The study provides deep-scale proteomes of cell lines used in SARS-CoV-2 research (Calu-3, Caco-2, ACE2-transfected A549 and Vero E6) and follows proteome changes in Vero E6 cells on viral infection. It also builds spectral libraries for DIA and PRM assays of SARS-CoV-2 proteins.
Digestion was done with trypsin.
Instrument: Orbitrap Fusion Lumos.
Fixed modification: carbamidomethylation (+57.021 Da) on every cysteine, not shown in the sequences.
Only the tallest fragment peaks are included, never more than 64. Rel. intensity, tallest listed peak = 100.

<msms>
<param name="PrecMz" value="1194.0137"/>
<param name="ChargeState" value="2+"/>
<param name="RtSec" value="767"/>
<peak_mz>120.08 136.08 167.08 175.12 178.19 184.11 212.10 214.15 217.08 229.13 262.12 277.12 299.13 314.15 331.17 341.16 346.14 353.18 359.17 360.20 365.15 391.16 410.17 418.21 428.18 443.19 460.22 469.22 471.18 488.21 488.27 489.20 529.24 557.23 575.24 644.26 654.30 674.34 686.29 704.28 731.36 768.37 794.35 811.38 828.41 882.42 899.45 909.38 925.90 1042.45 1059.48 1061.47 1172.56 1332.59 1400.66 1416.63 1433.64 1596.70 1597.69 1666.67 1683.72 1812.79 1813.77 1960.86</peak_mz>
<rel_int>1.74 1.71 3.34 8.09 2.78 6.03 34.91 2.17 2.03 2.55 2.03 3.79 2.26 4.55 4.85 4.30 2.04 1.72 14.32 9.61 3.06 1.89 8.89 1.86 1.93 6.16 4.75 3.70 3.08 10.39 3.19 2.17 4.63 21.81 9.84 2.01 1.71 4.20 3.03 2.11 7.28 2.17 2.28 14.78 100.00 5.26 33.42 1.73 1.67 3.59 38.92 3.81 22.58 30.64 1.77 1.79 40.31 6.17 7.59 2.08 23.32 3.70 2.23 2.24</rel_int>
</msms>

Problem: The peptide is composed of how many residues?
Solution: 20 residues.

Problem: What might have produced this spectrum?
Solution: ESPNFESYTCLCAPGWQGQR, 99%

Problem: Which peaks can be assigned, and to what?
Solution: y7 at 828.41, y12 at 1433.64, y9 at 1059.48, int(PN) at 212.10, y8 at 899.45, y11 at 1332.59, y14 at 1683.72, y10 at 1172.56, b5-H2O at 557.23, y7-NH3 at 811.38, int(PNF) at 359.17, int(PNFE) at 488.21, b5 at 575.24, y3 at 360.20, b4-H2O at 410.17, y1 at 175.12, y6 at 731.36, y13 at 1596.70, int(PN-CO) at 184.11, y8-NH3 at 882.42, int(PGW) at 341.16, y5 at 674.34, int(FE) at 277.12, y15 at 1812.79, int(PGWQ) at 469.22, y9-NH3 at 1042.45, b6-H2O at 686.29, int(SPN) at 299.13, b6 at 704.28, b2 at 217.08, int(NF) at 262.12, b4 at 428.18, int(NFE) at 391.16, y12-NH3 at 1416.63, immonium F at 120.08, immonium Y at 136.08, int(PGWQGQ) at 654.30